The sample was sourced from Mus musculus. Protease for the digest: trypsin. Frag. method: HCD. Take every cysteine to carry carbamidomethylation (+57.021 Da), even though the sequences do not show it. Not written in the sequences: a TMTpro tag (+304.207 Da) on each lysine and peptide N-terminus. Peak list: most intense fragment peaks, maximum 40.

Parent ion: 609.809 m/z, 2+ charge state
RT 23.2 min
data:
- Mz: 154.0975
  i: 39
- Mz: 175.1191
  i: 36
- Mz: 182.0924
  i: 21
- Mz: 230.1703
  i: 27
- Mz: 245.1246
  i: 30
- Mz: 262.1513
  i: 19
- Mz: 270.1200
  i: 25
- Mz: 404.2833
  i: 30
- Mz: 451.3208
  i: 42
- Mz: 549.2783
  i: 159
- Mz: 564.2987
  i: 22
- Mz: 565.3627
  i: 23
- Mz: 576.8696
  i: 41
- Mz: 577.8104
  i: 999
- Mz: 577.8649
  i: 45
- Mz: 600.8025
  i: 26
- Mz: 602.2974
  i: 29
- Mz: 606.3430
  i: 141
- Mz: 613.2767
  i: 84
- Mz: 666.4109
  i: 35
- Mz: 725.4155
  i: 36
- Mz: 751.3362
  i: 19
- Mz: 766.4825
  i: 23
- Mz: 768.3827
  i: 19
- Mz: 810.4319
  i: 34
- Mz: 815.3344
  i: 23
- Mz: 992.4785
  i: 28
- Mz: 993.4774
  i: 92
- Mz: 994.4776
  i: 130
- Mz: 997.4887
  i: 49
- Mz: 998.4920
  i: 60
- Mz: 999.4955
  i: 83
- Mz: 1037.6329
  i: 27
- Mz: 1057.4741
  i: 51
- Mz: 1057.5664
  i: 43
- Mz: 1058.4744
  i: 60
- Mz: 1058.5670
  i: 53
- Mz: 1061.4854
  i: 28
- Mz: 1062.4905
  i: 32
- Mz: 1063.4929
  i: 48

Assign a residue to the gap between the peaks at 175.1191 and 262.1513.
Spacing 87.0322 -> serine (S), residue mass 87.0320.

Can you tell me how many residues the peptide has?
8 residues.

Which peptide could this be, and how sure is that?
VSDFGM[Oxidation]SR - 0.99

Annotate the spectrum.
175.1191 [y_1+] | 262.1513 [y_2+] | 613.2767 [y_5+] | 815.3344 [y_7+] | 404.2833 [b_1+] | 606.3430 [b_3+] | 810.4319 [b_5+] | 245.1246 [y_2-NH3+] | 549.2783 [y_5-CH4SO+] | 751.3362 [y_7-CH4SO+] | 577.8104 [precursor-CH4SO++] | 600.8025 [precursor-H2O++]

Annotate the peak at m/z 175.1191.
The signal at m/z 175.1191 corresponds to y_1+, namely the last residue (R), charge 1+.

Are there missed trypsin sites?
No missed sites.